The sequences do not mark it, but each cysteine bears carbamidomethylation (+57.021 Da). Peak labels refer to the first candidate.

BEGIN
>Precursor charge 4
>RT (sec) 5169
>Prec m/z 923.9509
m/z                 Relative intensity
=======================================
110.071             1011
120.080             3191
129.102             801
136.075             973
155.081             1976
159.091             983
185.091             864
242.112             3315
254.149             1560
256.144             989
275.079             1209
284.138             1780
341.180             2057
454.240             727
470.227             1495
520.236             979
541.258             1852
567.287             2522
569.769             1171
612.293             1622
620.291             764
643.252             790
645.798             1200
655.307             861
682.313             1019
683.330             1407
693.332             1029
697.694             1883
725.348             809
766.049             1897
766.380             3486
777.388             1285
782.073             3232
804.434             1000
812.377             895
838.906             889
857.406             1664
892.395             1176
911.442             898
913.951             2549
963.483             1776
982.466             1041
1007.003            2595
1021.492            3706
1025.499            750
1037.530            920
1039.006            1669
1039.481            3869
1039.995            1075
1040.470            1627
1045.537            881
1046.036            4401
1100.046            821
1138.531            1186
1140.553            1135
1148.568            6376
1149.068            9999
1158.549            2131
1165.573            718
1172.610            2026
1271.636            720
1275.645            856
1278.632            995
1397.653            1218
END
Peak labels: 1149.068 -> y20²⁺ isotope; 1148.568 -> y20²⁺; 1021.492 -> y9; 766.380 -> y20³⁺ isotope; 120.080 -> F immonium; 1007.003 -> y18²⁺; 913.951 -> y16²⁺; 567.287 -> y5; 1158.549 -> y10; 766.049 -> y20³⁺; 284.138 -> internal PW; 963.483 -> y17²⁺; 857.406 -> y15²⁺; 777.388 -> y7-H2O; 1397.653 -> b12; 275.079 -> b2; 1138.531 -> b9; 892.395 -> b7; 569.769 -> b9²⁺; 682.313 -> y6; 110.071 -> H immonium; 256.144 -> internal PW-CO; 159.091 -> W immonium; 520.236 -> b8²⁺; 136.075 -> Y immonium; 1100.046 -> y19²⁺; 620.291 -> b10²⁺; 1271.636 -> y11
Putative peptide: NCVNKEFFVTSAPWSVIDQQAIHPELN(+0.98)GATYR
Chance of being right: 99%
PTMs: deamidation on N27; Mass error: +0.4 ppm; Matched intensity: 53%; Backbone bonds with an ion: 16 of 31; Source protein: C-terminal-binding protein 2 (CTBP2, P56545); Species: Homo sapiens

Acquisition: Sample origin: Homo sapiens. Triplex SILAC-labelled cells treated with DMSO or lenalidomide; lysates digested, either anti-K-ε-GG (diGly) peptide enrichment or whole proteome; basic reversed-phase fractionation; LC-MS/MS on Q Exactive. Sample details: extract: whole proteome; method: triplex SILAC (light/medium/heavy), basic reversed-phase fractionation, Q Exactive; silac mix: light lenalidomide 1 uM, medium lenalidomide 10 uM, heavy DMSO; fraction: 18. Proteins were subjected to digestion with trypsin. Dissociation method: HCD.